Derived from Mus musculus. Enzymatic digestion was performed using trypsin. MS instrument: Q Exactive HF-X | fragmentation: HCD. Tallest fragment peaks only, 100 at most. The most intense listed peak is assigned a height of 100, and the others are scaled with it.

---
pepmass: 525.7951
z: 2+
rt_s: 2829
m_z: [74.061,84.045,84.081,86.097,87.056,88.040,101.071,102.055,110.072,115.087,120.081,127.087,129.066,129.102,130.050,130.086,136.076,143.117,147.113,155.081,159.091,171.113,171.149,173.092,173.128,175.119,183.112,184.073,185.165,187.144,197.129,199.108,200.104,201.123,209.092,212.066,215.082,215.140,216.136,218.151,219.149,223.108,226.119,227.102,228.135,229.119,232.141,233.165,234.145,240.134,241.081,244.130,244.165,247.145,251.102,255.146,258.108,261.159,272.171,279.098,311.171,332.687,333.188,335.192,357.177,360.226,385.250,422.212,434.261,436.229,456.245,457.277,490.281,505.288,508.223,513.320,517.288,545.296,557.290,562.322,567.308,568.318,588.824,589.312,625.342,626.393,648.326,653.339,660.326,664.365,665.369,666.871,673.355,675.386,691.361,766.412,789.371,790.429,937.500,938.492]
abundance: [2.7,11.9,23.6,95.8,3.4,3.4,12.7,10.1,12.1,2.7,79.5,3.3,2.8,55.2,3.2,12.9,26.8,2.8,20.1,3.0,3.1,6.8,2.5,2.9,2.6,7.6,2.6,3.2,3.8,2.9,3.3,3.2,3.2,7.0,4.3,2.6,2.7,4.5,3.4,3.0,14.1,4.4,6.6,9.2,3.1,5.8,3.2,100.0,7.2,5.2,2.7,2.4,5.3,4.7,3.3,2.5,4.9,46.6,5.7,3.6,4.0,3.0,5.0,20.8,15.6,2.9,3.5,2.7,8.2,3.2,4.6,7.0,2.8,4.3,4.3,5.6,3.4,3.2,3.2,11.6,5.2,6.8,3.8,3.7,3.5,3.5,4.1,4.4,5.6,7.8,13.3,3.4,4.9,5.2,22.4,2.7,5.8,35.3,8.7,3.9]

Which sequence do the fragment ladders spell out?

The neutral mass of the precursor (m/z 525.7951, 2+) is 1049.576 Da.

Stepping through the y ions from the C-terminus, beginning from water plus a proton (19.018):
y1 147.113: +128.095 = K
y2 234.145: +87.032 = S
y3 335.192: +101.047 = T
y4 434.261: +99.069 = V
y5 562.322: +128.061 = Q
y6 691.361: +129.039 = E
y7 790.429: +99.068 = V
y8 937.500: +147.071 = F
MH+ - last y ion: 113.08 = L/I

b-ion ladder, read starting at the N-terminus, from a single proton (1.007):
b2 261.159: +260.152 = a mass that would fit F + L/I
b3 360.226: +99.067 = V

This spectrum was matched to LFVEQVTSK, which has a computed mass of 1049.576 Da. The mass differences alone cannot distinguish L from I.

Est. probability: 99%
Peak assignments: 233.165: a2 | 86.097: imm. L/I | 120.081: imm. F | 129.102: y1-H2O | 261.159: b2 | 790.429: y7 | 84.081: imm. K-NH3 | 691.361: y6 | 335.192: y3 | 147.113: y1 | 357.177: internal-VEQ | 219.149: internal-FV-CO | 130.086: y1-NH3 | 101.071: imm. Q | 84.045: imm. E-H2O | 562.322: y5 | 102.055: imm. E | 937.500: y8 | 434.261: y4 | 234.145: y2 | 201.123: internal-VT | 229.119: internal-VE | 673.355: y6-H2O | 258.108: internal-EQ | 247.145: internal-FV | 456.245: internal-VEQV | 216.136: y2-H2O | 545.296: y5-NH3 | 228.135: internal-QV | 360.226: b3 | 74.061: imm. T | 183.112: internal-VT-H2O | 173.128: internal-VT-CO